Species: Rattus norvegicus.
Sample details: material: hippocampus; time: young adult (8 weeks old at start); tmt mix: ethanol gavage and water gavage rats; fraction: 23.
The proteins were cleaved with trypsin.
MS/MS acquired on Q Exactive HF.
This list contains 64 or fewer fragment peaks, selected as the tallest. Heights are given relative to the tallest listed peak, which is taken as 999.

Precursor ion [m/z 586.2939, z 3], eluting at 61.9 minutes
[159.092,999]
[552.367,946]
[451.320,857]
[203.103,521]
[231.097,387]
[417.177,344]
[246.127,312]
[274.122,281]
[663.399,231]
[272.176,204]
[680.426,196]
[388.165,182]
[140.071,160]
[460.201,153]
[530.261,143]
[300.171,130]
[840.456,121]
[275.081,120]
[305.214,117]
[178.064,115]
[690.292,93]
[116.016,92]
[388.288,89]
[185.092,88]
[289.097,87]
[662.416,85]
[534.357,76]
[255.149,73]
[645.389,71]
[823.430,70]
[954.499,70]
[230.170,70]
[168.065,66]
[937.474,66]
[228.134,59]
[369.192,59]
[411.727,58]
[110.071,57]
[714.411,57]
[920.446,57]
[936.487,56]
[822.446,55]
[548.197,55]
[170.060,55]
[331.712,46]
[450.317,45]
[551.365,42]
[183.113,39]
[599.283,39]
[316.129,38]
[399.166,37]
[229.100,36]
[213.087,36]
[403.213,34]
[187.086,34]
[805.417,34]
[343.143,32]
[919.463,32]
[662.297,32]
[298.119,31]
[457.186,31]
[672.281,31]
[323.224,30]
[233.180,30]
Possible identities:
1) TEWLC[Carbamidomethyl]LNC[Carbamidomethyl]QTK[TMTpro] [0.99]
Mods: carbamidomethylation on C5, carbamidomethylation on C8 and a TMTpro tag on K11; Formula: C69[13C]7H122N18[15N]2O23S2; Precursor mass error: -0.6 ppm; Intensity explained: 82%; Cleavages seen: 9 of 10; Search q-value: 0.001; Protein's organism: Rattus norvegicus; Order not fixed by the main ion series: T1-E2
Peak identities: imm W = 159.092, a2 = 203.103, b2-H2O = 213.087, internal LN = 228.134, b2 = 231.097, internal LC[Carbamidomethyl]-CO = 246.127, internal WL-CO = 272.176, internal LC[Carbamidomethyl] = 274.122, internal NC[Carbamidomethyl] = 275.081, internal C[Carbamidomethyl]Q = 289.097, internal EW-H2O = 298.119, internal WL = 300.171, intact tag = 305.214, internal EW = 316.129, y3-H2O(2+) = 331.712, internal C[Carbamidomethyl]LN = 388.165, b3-H2O = 399.166, y4-H2O(2+) = 411.727, b3 = 417.177, y1 = 451.320, internal WLC[Carbamidomethyl] = 460.201, b4 = 530.261, y2-H2O = 534.357, internal C[Carbamidomethyl]LNC[Carbamidomethyl] = 548.197, y2 = 552.367, a5 = 662.297, y3-H2O = 662.416, y3-NH3 = 663.399, b5-H2O = 672.281, y3 = 680.426, b5 = 690.292, y4-H2O = 822.446, y4-NH3 = 823.430, y4 = 840.456, y5-H2O = 936.487, y5-NH3 = 937.474, y5 = 954.499